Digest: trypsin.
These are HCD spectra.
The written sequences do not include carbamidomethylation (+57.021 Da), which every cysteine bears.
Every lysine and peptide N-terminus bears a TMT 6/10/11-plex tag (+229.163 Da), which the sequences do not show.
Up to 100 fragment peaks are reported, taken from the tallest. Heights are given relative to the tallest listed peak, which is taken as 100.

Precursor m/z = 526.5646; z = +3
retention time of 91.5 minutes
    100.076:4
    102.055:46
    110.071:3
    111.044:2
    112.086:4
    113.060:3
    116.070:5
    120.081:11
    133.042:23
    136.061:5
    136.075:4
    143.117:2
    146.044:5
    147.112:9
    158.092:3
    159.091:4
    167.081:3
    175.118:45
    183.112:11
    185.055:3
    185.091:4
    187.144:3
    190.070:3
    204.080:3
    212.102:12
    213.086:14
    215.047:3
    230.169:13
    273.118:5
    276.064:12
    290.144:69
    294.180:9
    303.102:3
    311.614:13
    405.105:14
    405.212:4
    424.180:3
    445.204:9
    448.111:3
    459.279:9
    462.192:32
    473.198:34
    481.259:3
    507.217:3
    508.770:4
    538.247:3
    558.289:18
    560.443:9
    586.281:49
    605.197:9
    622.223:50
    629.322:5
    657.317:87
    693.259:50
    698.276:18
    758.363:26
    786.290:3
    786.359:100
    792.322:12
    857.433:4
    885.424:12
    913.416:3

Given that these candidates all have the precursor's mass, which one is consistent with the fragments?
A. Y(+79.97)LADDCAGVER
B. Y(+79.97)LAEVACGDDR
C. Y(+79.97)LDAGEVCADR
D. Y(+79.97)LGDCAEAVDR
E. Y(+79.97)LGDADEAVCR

B, peptide Y(+79.97)LAEVACGDDR. b and y ions that find a matching peak: 4 for A, 12 for B, 4 for C, 4 for D and 3 for E.

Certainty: near certain, 99%
Ion assignments:
m/z 175.118: y1
m/z 290.144: y2
m/z 462.192: y4
m/z 622.223: y5
m/z 311.614: y5^2
m/z 693.259: y6
m/z 792.322: y7
m/z 473.198: b1
m/z 586.281: b2
m/z 657.317: b3
m/z 786.359: b4
m/z 885.424: b5
m/z 158.092: y1-NH3
m/z 273.118: y2-NH3
m/z 605.197: y5-NH3
m/z 303.102: y5-NH3^2
m/z 445.204: a1
m/z 558.289: a2
m/z 629.322: a3
m/z 758.363: a4
m/z 857.433: a5
m/z 448.111: int CGDD
m/z 102.055: imm E
m/z 112.086: imm R-NH3
m/z 133.042: imm C(cam)
m/z 136.075: imm Y
m/z 230.169: tag ion